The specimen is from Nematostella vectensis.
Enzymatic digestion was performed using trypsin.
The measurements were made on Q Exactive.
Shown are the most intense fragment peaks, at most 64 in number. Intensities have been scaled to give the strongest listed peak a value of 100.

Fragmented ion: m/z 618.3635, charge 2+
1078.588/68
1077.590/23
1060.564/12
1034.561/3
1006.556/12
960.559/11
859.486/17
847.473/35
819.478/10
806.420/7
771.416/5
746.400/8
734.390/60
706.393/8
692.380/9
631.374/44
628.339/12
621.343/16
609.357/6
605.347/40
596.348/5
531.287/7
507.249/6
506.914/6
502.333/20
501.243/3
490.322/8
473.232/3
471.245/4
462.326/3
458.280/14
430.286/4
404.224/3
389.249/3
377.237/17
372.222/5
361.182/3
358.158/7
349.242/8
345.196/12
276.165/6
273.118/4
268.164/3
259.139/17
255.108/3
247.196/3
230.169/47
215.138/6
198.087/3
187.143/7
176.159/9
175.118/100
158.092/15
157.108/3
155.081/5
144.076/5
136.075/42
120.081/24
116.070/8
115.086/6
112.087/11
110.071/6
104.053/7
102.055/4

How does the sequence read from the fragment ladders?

The 2+ precursor at m/z 618.3635 corresponds to a neutral mass of 1234.712 Da.

The y-ion series, read from the C-terminus, with a start of 19.018 (water plus a proton):
y1 175.118: +156.100 = R
y2 276.165: +101.047 = T
y3 389.249: +113.084 = L/I
y4 502.333: +113.084 = L/I
y5 631.374: +129.041 = E
y6 746.400: +115.026 = D
y7 859.486: +113.086 = L/I
Taking the last y ion from MH+ leaves 376.23 = F with the terminal +229.16

b series, N-terminal end first, starting from the mass of a proton (1.007):
b1 377.237: +376.230 = F with the terminal +229.16
b2 490.322: +113.085 = L/I
b3 605.347: +115.025 = D
b4 734.390: +129.043 = E
b5 847.473: +113.083 = L/I
b6 960.559: +113.086 = L/I
Remainder from the last b ion to MH+ minus water: 257.15 = a gap (could be R + T, in either order)

Match: (tmt)-FLDEIITR, calculated mass 1234.712 Da. The masses do not tell L from I, so that choice is not read from the ladders.

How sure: almost certain, 99%
Fragment assignments:
ion	m/z
immonium E	102.055
immonium R-NH3	112.087
immonium F	120.081
y1-H2O	157.108
y1-NH3	158.092
y1	175.118
int. IT-CO	187.143
int. IT	215.138
cleaved tag	230.169
y2-NH3	259.139
y2	276.165
a1	349.242
int. LDE	358.158
y3-NH3	372.222
b1	377.237
y3	389.249
a2	462.326
int. LDEI	471.245
b2	490.322
y4	502.333
b3	605.347
precursor-H2O++	609.357
y5	631.374
a4	706.393
b4	734.390
y6	746.400
a5	819.478
b5	847.473
y7	859.486
b6	960.559